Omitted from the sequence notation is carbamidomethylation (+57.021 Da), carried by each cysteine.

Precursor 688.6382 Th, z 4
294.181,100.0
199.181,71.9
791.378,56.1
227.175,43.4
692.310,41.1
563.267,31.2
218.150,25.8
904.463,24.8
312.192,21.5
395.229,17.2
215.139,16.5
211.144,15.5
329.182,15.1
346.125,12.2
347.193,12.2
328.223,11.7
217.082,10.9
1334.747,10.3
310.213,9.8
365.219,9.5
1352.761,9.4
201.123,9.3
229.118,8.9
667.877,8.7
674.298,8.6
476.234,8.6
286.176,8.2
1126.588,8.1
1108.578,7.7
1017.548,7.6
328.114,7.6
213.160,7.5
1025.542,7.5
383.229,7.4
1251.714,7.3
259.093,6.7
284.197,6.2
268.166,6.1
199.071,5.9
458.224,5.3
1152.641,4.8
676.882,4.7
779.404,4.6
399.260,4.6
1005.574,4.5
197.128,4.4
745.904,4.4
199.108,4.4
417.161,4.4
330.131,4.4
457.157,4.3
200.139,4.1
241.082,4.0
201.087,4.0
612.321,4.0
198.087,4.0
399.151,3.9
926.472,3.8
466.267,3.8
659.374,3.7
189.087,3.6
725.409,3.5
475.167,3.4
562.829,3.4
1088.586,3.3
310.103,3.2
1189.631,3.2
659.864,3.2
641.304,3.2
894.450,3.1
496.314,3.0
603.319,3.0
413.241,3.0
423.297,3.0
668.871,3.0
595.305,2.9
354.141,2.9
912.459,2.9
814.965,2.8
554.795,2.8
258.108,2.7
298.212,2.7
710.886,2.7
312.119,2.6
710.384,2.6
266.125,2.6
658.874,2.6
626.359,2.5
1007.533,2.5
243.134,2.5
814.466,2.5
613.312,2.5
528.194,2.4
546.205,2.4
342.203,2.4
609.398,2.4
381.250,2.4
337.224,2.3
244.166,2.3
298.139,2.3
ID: ILTLAVEHQFVTPLTALLVESEEAK, probability 0.99
Molecular formula: C126H207N29O39
Monoisotopic mass: 2750.5106 Da
Matched intensity: 83%
Order not shown by the fragments: L4-Q9, A24-K25
What each peak is:
ion	m/z
internal-TPL-H2O	294.18
a2	199.18
y7	791.38
b2	227.18
y6	692.31
y5	563.27
y2	218.15
y8	904.46
internal-TPL	312.19
internal-LT	215.14
internal-PL	211.14
y3-H2O	329.18
internal-ESE	346.13
y3	347.19
b3	328.22
internal-ES	217.08
b12-H2O	1334.75
b3-H2O	310.21
b12	1352.76
y2-NH3	201.12
internal-VE	229.12
b12-H2O++	667.88
y6-H2O	674.30
y4	476.23
internal-TLA	286.18
y9	1017.55
internal-ESE-H2O	328.11
internal-LV	213.16
internal-PLTA	383.23
b11	1251.71
internal-EE	259.09
internal-LAV	284.20
internal-TLA-H2O	268.17
internal-ES-H2O	199.07
y4-H2O	458.22
b10	1152.64
b12++	676.88
internal-LTLA	399.26
b9	1005.57
internal-LT-H2O	197.13
internal-TP	199.11
internal-SEEA	417.16
internal-EEA	330.13
y2-H2O	200.14
internal-EE-H2O	241.08
internal-EA	201.09
internal-ES-CO	189.09
b13++	725.41
internal-ESEE	475.17
y10	1088.59
y11	1189.63
internal-PLTAL	496.31
internal-LAVE	413.24
b4-H2O	423.30
internal-ALL	298.21
internal-EEA-H2O	312.12
internal-HQ	266.13
b11++	626.36
internal-LVE	342.20
internal-PLTALL	609.40

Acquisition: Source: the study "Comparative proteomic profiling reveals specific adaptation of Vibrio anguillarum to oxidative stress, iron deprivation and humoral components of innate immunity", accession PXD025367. Sample details: organism: Vibrio anguillarum. Enzyme used for proteolysis: trypsin. Data were collected with HCD fragmentation on Q Exactive.